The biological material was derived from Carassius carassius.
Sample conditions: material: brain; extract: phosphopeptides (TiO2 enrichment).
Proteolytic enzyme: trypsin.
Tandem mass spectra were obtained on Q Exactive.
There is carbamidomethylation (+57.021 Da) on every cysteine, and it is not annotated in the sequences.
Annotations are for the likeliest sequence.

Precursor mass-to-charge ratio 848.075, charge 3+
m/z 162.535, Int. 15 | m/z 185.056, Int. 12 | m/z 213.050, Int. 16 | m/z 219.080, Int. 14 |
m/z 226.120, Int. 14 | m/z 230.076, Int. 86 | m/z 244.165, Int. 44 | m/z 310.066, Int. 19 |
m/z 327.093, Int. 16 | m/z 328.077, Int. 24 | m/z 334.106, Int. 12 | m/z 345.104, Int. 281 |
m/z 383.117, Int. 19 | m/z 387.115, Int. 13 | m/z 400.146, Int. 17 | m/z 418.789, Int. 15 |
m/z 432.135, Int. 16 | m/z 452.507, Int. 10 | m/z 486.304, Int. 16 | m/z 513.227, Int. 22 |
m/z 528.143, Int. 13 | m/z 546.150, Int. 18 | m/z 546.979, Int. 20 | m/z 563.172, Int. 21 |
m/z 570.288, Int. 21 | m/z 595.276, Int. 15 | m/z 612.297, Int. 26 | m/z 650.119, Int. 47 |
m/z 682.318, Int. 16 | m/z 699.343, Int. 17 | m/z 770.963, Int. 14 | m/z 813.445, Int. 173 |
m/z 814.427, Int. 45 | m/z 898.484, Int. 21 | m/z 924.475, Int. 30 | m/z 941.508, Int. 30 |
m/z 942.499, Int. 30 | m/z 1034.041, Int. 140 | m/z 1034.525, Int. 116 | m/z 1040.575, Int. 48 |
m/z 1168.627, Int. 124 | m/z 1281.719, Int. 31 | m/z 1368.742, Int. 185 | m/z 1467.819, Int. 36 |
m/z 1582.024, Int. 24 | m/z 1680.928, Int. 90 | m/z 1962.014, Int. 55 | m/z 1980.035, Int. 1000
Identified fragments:
213.050  b2-NH3
219.080  int MS
226.120  int QP
230.076  b2
244.165  y2
327.093  b3-H2O
328.077  b3-NH3
334.106  int DMS
345.104  b3
486.304  y4
513.227  int PSN[+0.9840]NV
546.150  b5-NH3
563.172  b5
570.288  int PTENK
612.297  int PSN[+0.9840]NVV
813.445  y7
898.484  y16^2
924.475  y8-NH3
941.508  y8
1034.041  y19^2
1040.575  y9
1168.627  y10
1281.719  y11
1368.742  y12
1467.819  y13
1680.928  y15
1962.014  y18-H2O
1980.035  y18
Proposed peptide: DNDMSPSN[+0.9840]NVVSIQVQPTENKPK (moderate, 80%); else DNDMSPSNN[+0.9840]VVSIQVQPTENKPK (very weak, 15%)
Precursor neutral mass: 2541.203 Da